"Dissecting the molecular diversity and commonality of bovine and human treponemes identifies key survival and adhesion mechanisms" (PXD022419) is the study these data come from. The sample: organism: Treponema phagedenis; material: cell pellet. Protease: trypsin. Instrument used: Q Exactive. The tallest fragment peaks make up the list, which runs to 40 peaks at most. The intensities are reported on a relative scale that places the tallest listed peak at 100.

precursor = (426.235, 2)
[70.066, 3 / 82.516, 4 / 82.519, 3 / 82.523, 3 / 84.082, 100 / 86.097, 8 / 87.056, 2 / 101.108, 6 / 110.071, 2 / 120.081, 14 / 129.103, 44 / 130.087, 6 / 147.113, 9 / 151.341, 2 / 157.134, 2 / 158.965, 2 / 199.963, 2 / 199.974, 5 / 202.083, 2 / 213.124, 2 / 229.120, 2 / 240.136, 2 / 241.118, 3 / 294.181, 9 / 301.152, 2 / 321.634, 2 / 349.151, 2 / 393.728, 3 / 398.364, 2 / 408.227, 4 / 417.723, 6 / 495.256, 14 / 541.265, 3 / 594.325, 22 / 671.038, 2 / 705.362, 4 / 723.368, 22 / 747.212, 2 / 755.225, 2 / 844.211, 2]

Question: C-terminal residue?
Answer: The residue is lysine (K).

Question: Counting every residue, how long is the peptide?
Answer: 7 residues long.

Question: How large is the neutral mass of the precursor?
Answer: The neutral mass is 850.455 Da, from (m/z − 1.00728) × 2.

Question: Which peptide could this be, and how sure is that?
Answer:
1. KEVSNFK (near certain, 99%)

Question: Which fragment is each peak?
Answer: Imm-K-NH3 = 84.082; y1-H2O = 129.103; y6 = 723.368; y5 = 594.325; y4 = 495.256; Imm-F = 120.081; y2 = 294.181; y1 = 147.113; y1-NH3 = 130.087; precursor-NH3 2+ = 417.723; a1 = 101.108; b6 = 705.362; y3 = 408.227; b5-NH3 = 541.265; b2-NH3 = 241.118; b2-H2O = 240.136; internal SNF = 349.151; internal VSN = 301.152; Imm-N = 87.056

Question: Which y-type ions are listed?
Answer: y1, y2, y3, y4, y5 and y6.

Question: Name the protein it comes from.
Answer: Large ribosomal subunit protein bL19 (rplS, A0A0B7H1B0, Treponema phagedenis), residues 15 to 21.

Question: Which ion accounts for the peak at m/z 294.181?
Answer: Assignment for m/z 294.181: y2, i.e. the last 2 residues (FK), charge 1+.